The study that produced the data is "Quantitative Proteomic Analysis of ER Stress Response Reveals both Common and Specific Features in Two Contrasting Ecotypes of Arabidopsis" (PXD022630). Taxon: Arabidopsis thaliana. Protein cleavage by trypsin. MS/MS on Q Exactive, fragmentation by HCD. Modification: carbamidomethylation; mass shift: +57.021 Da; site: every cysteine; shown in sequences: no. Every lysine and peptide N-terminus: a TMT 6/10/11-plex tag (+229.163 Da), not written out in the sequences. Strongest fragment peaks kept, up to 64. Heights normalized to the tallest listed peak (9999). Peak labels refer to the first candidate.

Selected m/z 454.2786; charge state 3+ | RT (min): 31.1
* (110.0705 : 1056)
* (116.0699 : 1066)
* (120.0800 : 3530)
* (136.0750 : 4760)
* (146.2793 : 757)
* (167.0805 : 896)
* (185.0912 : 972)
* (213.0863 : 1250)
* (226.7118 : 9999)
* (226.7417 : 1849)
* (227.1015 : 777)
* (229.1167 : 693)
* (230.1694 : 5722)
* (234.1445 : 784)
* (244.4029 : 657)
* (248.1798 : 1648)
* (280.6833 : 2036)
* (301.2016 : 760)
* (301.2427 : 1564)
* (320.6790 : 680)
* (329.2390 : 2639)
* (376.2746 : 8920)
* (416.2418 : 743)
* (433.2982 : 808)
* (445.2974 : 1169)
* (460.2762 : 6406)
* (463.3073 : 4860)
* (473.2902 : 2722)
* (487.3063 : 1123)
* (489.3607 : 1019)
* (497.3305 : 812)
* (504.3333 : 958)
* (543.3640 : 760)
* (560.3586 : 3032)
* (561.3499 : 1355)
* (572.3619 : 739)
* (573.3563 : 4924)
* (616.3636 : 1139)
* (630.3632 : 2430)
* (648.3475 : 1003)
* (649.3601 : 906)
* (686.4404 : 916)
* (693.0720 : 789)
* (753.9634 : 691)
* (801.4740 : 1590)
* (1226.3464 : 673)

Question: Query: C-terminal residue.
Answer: K = lysine.

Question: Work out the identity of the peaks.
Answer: y1 +K at 376.2746 | y2 +S at 463.3073 | y3 +P at 560.3586 | y3^2 at 280.6833 | b1 +V at 329.2390 | b2 +M at 460.2762 | b3 +I at 573.3563 | b4 +L at 686.4404 | b5 +D at 801.4740 | y2-18 at 445.2974 | a1 at 301.2427 | internal PS-18 at 167.0805 | internal PS at 185.0912 | internal DP at 213.0863 | internal LD at 229.1167 | tag ion at 230.1694

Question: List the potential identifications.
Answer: VMILDPSK
Probability: 99%
Not ruled out: none found

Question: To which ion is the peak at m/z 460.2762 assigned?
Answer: Ion: b2. m/z: 460.2762. Corresponds to the first 2 residues (VM), charge 1+.

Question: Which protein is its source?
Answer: phosphoribosylaminoimidazole carboxylase (At2g37690, O80937), residues 116 to 123 (other genes whose proteins hold it: 4).

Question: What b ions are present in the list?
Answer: b1, b2, b3, b4 and b5.

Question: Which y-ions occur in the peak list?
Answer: y1, y2 and y3.